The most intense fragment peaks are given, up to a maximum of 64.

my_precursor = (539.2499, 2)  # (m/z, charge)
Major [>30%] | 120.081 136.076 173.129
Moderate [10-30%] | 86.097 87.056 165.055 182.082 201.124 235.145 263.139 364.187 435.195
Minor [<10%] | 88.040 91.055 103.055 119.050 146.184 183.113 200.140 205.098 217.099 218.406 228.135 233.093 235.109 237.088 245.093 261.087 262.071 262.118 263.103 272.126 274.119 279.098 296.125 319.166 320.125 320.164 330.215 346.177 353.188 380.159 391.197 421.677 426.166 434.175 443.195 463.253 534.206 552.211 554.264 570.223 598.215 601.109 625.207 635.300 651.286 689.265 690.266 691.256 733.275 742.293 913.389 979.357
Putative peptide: SLYVGDFNY, 0.99
Chemical formula: C51H68N10O16; Mass error: +3.5 ppm; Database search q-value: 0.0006; Neutral mass: 1076.485 Da; Stretches of unproven order: S1-L2, G5-D6
Peaks accounted for: immonium Y at 136.076 | a2 at 173.129 | immonium F at 120.081 | y1 at 182.082 | b3 at 364.187 | b2 at 201.124 | immonium L/I at 86.097 | immonium N at 87.056 | int YV-CO at 235.145 | int YV at 263.139 | int FN at 262.118 | y2-NH3 at 279.098 | int VGD at 272.126 | y3-NH3 at 426.166 | y2 at 296.125 | int DF at 263.103 | int GDF at 320.125 | int DF-CO at 235.109 | y5-NH3 at 598.215 | b4 at 463.253 | b2-H2O at 183.113 | b3-H2O at 346.177 | b6 at 635.300 | immonium D at 88.040 | y3 at 443.195

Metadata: The sample was taken from Homo sapiens. Sample conditions: extract: MHC class I immunoprecipitated peptides. No enzymatic digestion preceded the measurement of these peptides. MS instrument: orbitrap.